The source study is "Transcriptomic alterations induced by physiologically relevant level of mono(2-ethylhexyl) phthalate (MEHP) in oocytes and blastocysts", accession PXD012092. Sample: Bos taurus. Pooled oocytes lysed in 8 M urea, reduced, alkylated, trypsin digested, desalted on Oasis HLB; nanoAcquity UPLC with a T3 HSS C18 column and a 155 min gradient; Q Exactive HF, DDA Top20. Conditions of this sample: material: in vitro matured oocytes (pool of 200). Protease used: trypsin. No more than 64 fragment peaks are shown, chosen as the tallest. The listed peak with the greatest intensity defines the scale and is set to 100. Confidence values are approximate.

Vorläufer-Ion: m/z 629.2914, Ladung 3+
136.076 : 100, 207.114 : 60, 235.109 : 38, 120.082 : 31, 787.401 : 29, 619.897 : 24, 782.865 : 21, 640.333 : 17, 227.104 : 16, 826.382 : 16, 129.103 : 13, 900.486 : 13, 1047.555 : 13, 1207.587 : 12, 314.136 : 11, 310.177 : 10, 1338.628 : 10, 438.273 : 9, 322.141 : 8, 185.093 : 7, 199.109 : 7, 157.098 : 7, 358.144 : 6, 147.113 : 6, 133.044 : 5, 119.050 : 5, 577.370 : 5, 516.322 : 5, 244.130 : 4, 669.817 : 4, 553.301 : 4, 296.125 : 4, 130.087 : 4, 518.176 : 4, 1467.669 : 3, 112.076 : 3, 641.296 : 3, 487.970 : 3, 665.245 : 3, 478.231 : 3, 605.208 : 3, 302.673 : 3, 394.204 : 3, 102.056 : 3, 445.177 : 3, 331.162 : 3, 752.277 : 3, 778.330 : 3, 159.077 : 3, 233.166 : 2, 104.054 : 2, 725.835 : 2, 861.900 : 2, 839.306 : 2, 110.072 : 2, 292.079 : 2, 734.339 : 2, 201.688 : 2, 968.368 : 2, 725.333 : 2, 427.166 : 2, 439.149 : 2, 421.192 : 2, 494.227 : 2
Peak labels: y1 at 147.113 | y2 at 310.177 | y3 at 438.273 | y4 at 553.301 | y5 at 640.333 | y6 at 787.401 | y6^2 at 394.204 | y7 at 900.486 | y8 at 1047.555 | y9 at 1207.587 | y10 at 1338.628 | y10^2 at 669.817 | y11 at 1467.669 | y11^2 at 734.339 | y12^2 at 782.865 | y13^2 at 826.382 | y14^2 at 861.900 | b2 at 235.109 | b3 at 322.141 | b7 at 839.306 | y1-H2O at 129.103 | y1-NH3 at 130.087 | y11-H2O^2 at 725.333 | b8-H2O at 968.368 | a2 at 207.114 | int(SP-CO) at 157.098 | int(AS) at 159.077 | int(SP) at 185.093 | int(PE-CO) at 199.109 | int(PE) at 227.104 | int(DK) at 244.130 | int(MC(cam)) at 292.079 | int(SPE-H2O) at 296.125 | int(SPE) at 314.136 | int(SDK) at 331.162 | int(PEM) at 358.144 | int(C(cam)FL) at 421.192 | int(MC(cam)F) at 439.149 | int(SPEM) at 445.177 | int(FSDK) at 478.231 | int(SDKY) at 494.227 | int(PEMC(cam)) at 518.176 | int(PEMC(cam)F) at 665.245 | int(PEMC(cam)FL) at 778.330 | immonium E at 102.056 | immonium M at 104.054 | immonium F at 120.082 | immonium C(cam) at 133.044 | immonium Y at 136.076 | y11-H2O^2 M+1 at 725.835
Leading candidate: YASPEMC(cam)FLFSDKYK
Estimated confidence: confident
Lower-ranked matches: none
Chemical formula: C87H124N18O25S2 | Calculated monoisotopic mass: 1884.8426 Da | Matched intensity: 89% | Cleavages seen: 14 of 14 | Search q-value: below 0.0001 | Organism: Bos taurus